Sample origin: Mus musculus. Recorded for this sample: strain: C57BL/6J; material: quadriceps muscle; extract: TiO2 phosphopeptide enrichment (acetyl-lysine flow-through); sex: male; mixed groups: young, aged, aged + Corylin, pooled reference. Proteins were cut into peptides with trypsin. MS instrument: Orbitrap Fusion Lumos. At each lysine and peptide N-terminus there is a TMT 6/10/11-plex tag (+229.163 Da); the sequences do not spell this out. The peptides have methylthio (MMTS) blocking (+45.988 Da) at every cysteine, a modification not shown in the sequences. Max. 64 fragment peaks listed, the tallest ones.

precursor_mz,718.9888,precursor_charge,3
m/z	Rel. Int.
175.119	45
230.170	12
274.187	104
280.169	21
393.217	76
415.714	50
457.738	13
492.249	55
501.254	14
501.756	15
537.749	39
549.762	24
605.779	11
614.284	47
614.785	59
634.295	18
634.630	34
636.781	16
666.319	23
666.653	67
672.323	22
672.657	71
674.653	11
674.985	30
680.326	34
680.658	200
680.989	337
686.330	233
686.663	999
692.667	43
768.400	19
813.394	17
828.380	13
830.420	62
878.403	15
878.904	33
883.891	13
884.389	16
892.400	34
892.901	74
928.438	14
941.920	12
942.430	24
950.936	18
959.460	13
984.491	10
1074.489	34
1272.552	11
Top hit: EREADEDS(+79.97)EPEREVR
Chance of being right: 0.99
PTMs: phosphorylation on S8
Theoretical neutral mass: 2153.9429 Da
Precursor error: +0.8 ppm
Bond coverage: 8 of 14
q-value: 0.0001
From protein: Ubiquitin carboxyl-terminal hydrolase 39 (Usp39, Q3TIX9)
Position in protein: 74-88
Protein's organism: Mus musculus
Order taken from the database: E1-D5, P10-E11, R12-E13
Explained peaks: 175.119 y1; 230.170 intact tag; 274.187 y2; 280.169 y4^2+; 393.217 y6^2+; 415.714 b5^2+; 457.738 y7^2+; 492.249 y8-H3PO4^2+; 537.749 b7^2+; 549.762 y9-H3PO4^2+; 614.284 y10-H3PO4^2+; 614.785 y10-H3PO4^2+ M+1; 636.781 b9-H3PO4^2+; 686.330 p-H3PO4^3+; 768.400 y6-NH3; 813.394 b5-NH3; 830.420 b5; 892.400 b13-H3PO4^2+; 942.430 b6-NH3; 959.460 b6; 1074.489 b7; 1272.552 b9-H3PO4